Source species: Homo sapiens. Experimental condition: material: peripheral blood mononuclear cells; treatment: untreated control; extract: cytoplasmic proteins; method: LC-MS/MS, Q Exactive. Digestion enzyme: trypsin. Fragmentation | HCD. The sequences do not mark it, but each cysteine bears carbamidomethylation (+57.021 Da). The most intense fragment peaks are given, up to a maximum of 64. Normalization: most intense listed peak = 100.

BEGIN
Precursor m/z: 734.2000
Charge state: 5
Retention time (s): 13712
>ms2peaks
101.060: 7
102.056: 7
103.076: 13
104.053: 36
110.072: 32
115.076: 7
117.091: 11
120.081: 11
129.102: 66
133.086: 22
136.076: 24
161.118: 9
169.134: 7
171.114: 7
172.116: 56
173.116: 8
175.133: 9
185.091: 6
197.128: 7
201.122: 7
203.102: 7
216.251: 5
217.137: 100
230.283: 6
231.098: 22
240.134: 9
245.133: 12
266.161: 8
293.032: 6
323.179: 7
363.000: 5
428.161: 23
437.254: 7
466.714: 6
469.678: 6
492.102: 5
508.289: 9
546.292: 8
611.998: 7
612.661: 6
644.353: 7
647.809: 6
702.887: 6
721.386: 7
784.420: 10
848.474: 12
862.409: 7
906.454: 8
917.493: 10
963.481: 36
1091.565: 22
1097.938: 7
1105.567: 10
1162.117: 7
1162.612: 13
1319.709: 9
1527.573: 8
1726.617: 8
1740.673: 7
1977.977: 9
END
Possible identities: {"MLTELEKALNSIIDVYHKYSLIKGNFHAVYR via the M+1 peak": "85%", "something unlisted": "15%"}
PTMs: none
Share of listed intensity explained: 53%
Cleavages seen: 13 of 30
From protein: Protein S100-A8 (S100A8, P05109)
Location: 1-31
Residues the ladder does not order: M1-L2, T3-I12, D14-Y16, S20-I22, N25-F26, V29-R31
Ions assigned: imm E (102.056); imm M (104.053); imm H (110.072); imm F (120.081); imm Y (136.076); internal AV (171.114); internal SI (201.122); internal TE-CO (203.102); a2 (217.137); internal TE (231.098); b2 (245.133); internal HK (266.161); y5++ (323.179); y3 (437.254); y4 (508.289); y9++ (546.292); y12++ (702.887); y13++ (784.420); y14++ (848.474); y7 (906.454); b16++ (917.493); y8 (963.481); y9 (1091.565); y18++ (1105.567); y19++ (1162.117); y19++ iso1 (1162.612)